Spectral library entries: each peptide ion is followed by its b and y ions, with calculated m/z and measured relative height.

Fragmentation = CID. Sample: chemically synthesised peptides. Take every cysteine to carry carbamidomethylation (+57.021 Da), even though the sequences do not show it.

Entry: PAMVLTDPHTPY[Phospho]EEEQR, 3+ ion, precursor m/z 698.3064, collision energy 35
300.14	5	b3
303.18	3	y2
399.21	9	b4
481.74	1	b9++
512.29	14	b5
515.70	3	y7++
532.27	3	b10++
561.26	2	y4
566.22	3	y8++
613.34	25	b6
634.75	11	y9++
683.28	100	y10++
690.31	17	y5
728.36	69	b7
740.79	3	y11++
791.31	13	y12++
825.42	3	b8
831.35	2	b14++
847.86	29	y13++
895.87	2	b15++
897.39	14	y14++
933.33	3	y6
962.91	26	y15++
998.43	6	y16++
1030.39	6	y7
1063.52	2	b10
1131.44	3	y8

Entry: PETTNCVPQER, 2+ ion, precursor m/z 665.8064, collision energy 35
227.10	5	b2
304.16	1	y2
328.15	5	b3
429.20	2	b4
432.22	2	y3
529.27	100	y4
543.24	8	b5
552.76	3	y9++
617.28	2	y10++
628.34	19	y5
703.27	4	b6
788.37	15	y6
802.34	18	b7
902.41	14	y7
1003.46	12	y8
1027.45	1	b9
1104.51	27	y9
1156.49	3	b10
1233.55	2	y10

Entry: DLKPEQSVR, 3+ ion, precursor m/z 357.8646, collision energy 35
227.64	3	b4++
229.12	13	b2
274.19	4	y2
292.16	1	b5++
361.22	21	y3
399.70	1	b7++
422.24	100	y7++
454.27	1	b4
478.78	2	y8++
489.28	5	y4
583.31	4	b5

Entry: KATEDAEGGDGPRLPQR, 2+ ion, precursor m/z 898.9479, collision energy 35
400.23	7	y3
401.68	1	b8++
430.23	2	b4
469.76	16	y8++
487.71	3	b10++
513.31	5	y4
526.78	5	y10++
545.26	12	b5
616.29	2	b6
626.82	37	y12++
642.79	2	b13++
669.42	2	y5
684.34	10	y13++
699.34	1	b14++
745.34	8	b7
748.86	2	y14++
766.47	3	y6
799.38	3	y15++
802.36	3	b8
811.89	3	b16++
823.49	100	y7
834.90	11	y16++
859.38	5	b9
938.52	2	y8
974.41	77	b10
1031.43	2	b11
1052.56	6	y10
1252.64	8	y12
1284.58	2	b13
1397.67	3	b14
1622.78	3	b16

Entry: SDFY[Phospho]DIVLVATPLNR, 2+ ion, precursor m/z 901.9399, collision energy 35
289.16	1	y2
499.30	35	y4
593.16	2	b4
600.35	64	y5
671.38	100	y6
708.19	3	b5
727.38	1	y12++
770.45	33	y7
800.91	5	y13++
821.28	10	b6
858.42	6	y14++
883.54	23	y8
920.34	13	b7
982.60	11	y9
1033.43	25	b8
1095.69	2	y10
1132.50	71	b9
1203.53	46	b10
1210.72	1	y11
1304.58	18	b11
1453.75	1	y12

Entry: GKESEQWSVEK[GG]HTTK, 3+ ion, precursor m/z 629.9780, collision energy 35
186.12	5	b2
248.16	3	y2
315.17	5	b3
349.21	4	y3
364.71	3	y5++
429.23	2	y6++
478.76	3	y7++
486.27	9	y4
516.24	4	b9++
522.28	10	y8++
531.24	3	b5
580.76	2	b10++
615.32	7	y9++
659.30	4	b6
679.35	2	y10++
701.83	11	b11++
728.40	10	y5
743.87	5	y11++
770.36	2	b12++
787.38	34	y12++
820.89	7	b13++
845.38	6	b7
851.91	100	y13++
857.45	10	y6
871.41	9	b14++
915.95	2	y14++
932.41	2	b8
956.52	7	y7
1031.48	2	b9
1043.55	3	y8
1160.52	1	b10

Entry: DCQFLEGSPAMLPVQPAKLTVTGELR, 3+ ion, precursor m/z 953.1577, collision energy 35
276.06	1	b2
404.12	4	b3
551.19	9	b4
575.31	2	y5
592.85	7	y11++
656.88	2	y12++
664.28	11	b5
674.38	1	y6
754.94	39	y14++
775.43	6	y7
793.32	14	b6
811.49	12	y15++
850.34	5	b7
877.01	3	y16++
888.51	4	y8
912.52	4	y17++
937.37	15	b8
961.05	16	y18++
1004.57	22	y19++
1016.61	2	y9
1033.08	100	y20++
1034.42	30	b9
1042.02	2	b19++
1087.65	1	y10
1092.55	2	b20++
1097.60	63	y21++
1105.46	1	b10
1142.08	2	b21++
1154.14	46	y22++
1184.70	8	y11
1192.60	2	b22++
1227.67	22	y23++
1236.50	3	b11
1291.70	7	y24++
1312.76	1	y12
1349.59	6	b12
1508.88	5	y14
1673.77	1	b15

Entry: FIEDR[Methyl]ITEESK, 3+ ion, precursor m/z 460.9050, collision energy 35
234.14	5	y2
261.16	7	b2
438.74	1	y7++
445.24	1	b7++
496.26	6	y8++
560.78	100	y9++
574.29	2	b9++
593.28	2	y5
617.32	11	y10++